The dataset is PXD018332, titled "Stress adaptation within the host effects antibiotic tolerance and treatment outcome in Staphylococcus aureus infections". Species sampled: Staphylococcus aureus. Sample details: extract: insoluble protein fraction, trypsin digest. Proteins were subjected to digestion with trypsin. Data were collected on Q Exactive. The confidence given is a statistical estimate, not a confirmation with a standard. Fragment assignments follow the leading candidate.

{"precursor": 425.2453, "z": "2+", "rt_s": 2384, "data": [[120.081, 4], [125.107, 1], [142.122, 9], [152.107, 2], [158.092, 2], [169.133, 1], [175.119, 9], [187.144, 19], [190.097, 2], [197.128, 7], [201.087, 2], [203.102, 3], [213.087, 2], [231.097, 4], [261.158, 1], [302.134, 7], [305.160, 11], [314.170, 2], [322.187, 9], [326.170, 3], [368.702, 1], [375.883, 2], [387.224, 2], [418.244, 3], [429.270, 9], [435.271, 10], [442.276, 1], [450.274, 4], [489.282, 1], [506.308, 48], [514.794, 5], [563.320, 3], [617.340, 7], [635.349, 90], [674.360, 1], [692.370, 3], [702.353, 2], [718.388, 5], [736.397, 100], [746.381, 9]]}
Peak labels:
imm F: 120.081
y1-NH3+: 158.092
y1+: 175.119
a2+: 187.144
b2-H2O+: 197.128
internal EA: 201.087
internal TE-CO: 203.102
internal TE-H2O: 213.087
internal TE: 231.097
internal IF: 261.158
internal TEA: 302.134
y2-NH3+: 305.160
internal EAI: 314.170
y2+: 322.187
b3-H2O+: 326.170
y6++: 368.702
y3-NH3+: 418.244
y3+: 435.271
y4-NH3+: 489.282
y4+: 506.308
y5-H2O+: 617.340
y5+: 635.349
y6-H2O+: 718.388
y6+: 736.397
Sequence: ITEAIFR (prob. 99%)
Modifications: none
Molecular formula: C39H64N10O11
Theoretical neutral mass: 848.4756 Da
Bonds covered: 6 of 6
Source protein: L-lactate dehydrogenase 1 (ldh1, P65255)
Stretches of unproven order: none